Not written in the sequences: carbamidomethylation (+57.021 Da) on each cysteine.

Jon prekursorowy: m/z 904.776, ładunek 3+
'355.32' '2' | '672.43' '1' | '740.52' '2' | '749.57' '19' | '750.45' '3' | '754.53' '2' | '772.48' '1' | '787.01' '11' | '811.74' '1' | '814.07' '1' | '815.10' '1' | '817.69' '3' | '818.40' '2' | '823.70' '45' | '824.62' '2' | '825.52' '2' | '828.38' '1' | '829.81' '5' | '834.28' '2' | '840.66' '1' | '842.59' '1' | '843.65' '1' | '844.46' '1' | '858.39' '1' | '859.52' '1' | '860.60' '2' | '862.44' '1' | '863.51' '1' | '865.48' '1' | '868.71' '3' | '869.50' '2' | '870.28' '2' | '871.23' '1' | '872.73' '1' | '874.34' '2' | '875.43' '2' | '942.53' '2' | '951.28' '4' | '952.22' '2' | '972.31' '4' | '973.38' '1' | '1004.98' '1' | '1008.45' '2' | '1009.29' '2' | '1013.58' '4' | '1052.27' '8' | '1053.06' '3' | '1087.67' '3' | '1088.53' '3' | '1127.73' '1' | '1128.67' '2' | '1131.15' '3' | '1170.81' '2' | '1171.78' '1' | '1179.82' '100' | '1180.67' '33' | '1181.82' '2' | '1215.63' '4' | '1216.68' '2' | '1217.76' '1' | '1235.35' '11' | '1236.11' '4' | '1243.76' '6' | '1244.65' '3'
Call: IIQPSASDQQFPGKSDGYEYTVGPK (prob. 99%)
Modified residues: none
Formula: C121H182N30O41
Calculated mass: 2711.3079 Da
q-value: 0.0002
From protein: Trafficking protein particle complex subunit 31 (TRS31, Q03337)
Protein positions: 5-29
Measured neutral mass: 2711.306 Da
Peaks accounted for: 355.32: b3, 749.57: y14^2 or b14^2, 754.53: y21^3, 787.01: y22^3, 951.28: y17^2, 1008.45: y18^2, 1013.58: y9, 1052.27: y19^2, 1087.67: y20^2, 1131.15: y21^2, 1179.82: y22^2, 1235.35: b23^2, 1243.76: y23^2

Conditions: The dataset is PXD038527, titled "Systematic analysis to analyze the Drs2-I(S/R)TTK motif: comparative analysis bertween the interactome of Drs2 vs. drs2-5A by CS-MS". Organism: Saccharomyces cerevisiae. Sample details: material: cells; treatment: DSSO crosslinking 2.5 mM; extract: GFP-Trap pull-down. Enzyme used for proteolysis: trypsin. The instrument was LTQ Orbitrap Velos, and the fragmentation method was CID. Fragment masses are of low resolution, good to about 0.5 m/z.